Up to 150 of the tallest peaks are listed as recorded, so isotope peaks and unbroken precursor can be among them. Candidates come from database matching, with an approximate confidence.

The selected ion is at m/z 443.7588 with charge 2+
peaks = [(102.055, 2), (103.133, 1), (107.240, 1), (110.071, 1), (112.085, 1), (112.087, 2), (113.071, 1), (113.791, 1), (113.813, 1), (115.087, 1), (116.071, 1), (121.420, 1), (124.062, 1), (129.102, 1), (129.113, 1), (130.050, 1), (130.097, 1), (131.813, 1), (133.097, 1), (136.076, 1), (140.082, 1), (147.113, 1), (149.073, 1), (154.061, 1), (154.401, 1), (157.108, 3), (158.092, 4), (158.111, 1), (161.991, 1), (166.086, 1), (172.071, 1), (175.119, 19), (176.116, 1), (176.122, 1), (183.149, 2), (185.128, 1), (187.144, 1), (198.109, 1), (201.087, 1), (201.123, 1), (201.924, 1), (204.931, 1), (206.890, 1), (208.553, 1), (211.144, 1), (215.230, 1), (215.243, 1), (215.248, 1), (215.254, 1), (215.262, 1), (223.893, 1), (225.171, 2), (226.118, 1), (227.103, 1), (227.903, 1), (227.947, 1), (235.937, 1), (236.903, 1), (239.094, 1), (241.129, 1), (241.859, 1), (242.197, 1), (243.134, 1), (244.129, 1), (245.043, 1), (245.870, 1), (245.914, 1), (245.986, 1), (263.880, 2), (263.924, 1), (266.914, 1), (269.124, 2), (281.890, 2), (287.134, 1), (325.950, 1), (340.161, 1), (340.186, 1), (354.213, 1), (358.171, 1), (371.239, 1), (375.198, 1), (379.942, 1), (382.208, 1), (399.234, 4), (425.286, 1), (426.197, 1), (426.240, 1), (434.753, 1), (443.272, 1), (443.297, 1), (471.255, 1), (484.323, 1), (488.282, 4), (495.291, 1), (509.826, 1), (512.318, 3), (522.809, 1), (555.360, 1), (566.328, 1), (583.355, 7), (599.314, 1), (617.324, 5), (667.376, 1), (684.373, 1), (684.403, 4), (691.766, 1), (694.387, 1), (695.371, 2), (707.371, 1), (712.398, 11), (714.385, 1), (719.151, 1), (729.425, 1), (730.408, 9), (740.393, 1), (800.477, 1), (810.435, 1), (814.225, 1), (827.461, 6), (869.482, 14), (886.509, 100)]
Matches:
#1 RIEIAER: 0.99
Modified residues: none
Monoisotopic mass: 885.5032 Da
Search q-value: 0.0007
Protein: Small ribosomal subunit protein bS20 (rpsT, P73336)
Location: 10-16
Residues the ladder does not order: none
Peak labels: 102.055 immonium E | 112.087 immonium R-NH3 | 129.113 a_1 | 157.108 y_1-H2O | 158.092 y_1-NH3 | 158.111 y_1-H2O isotope | 175.119 y_1 | 176.122 y_1 isotope | 242.197 a_2 | 287.134 y_2-NH3 | 358.171 y_3-NH3 | 371.239 a_3 | 375.198 y_3 | 382.208 b_3-NH3 | 399.234 b_3 | 434.753 prec-H2O++ | 471.255 y_4-NH3 | 484.323 a_4 | 488.282 y_4 | 495.291 b_4-NH3 | 512.318 b_4 | 555.360 a_5 | 566.328 b_5-NH3 | 583.355 b_5 | 599.314 y_5-H2O | 617.324 y_5 | 684.403 a_6 | 694.387 b_6-H2O | 695.371 b_6-NH3 | 712.398 b_6 | 730.408 y_6 | 886.509 prec

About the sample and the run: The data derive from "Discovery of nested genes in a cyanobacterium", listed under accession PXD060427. The sample under study is from Synechocystis sp. PCC 6803. Experimental condition: strain: PCC 6803 wild type; material: cells; genotype: wild type carrying rhamnose-inducible FLAG-tagged protein plasmid; medium: CD medium, high-density cultivation; time: 24 h after rhamnose induction; extract: anti-FLAG co-immunoprecipitation eluate. Cleaved with trypsin. Run on Q Exactive HF. Where isotope peaks gave a fragment's charge, it was converted to its singly charged m/z.